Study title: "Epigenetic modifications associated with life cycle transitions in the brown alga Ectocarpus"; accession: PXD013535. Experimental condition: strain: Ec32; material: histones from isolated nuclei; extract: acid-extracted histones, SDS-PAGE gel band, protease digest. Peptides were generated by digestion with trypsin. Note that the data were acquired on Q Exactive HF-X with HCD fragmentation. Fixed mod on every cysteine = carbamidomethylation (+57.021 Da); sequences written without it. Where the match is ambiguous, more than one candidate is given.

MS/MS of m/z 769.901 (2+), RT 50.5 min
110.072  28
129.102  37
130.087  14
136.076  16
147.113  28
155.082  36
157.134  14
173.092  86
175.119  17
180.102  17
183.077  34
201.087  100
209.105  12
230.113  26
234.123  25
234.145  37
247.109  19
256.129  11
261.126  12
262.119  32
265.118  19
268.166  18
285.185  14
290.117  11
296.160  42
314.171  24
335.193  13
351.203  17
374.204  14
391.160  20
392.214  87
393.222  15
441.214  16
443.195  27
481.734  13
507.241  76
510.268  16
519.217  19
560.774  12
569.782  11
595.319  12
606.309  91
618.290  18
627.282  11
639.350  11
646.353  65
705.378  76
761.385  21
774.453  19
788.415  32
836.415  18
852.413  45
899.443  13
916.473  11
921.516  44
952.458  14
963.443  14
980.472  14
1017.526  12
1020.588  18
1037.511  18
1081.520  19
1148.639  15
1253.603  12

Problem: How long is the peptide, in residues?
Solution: Length: 13 residues.

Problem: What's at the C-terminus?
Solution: R = arginine.

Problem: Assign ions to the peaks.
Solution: 175.119 y1 | 646.353 y6 | 774.453 y7 | 921.516 y8 | 1020.588 y9 | 1148.639 y10 | 639.350 y11^2 | 262.119 b2 | 391.160 b3 | 519.217 b4 | 618.290 b5 | 234.123 a2 | 761.385 prec-17^2

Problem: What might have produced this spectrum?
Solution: NFEQVFKPSSSLR (confidence 99%)

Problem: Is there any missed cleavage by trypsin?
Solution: No missed sites.

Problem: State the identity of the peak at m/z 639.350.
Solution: The peak at m/z 639.350 belongs to y11^2, i.e. the last 11 residues (EQVFKPSSSLR), charge 2+.

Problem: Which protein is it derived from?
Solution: Uncharacterized protein (Esi_0150_0067, D7FL08), residues 33 to 45.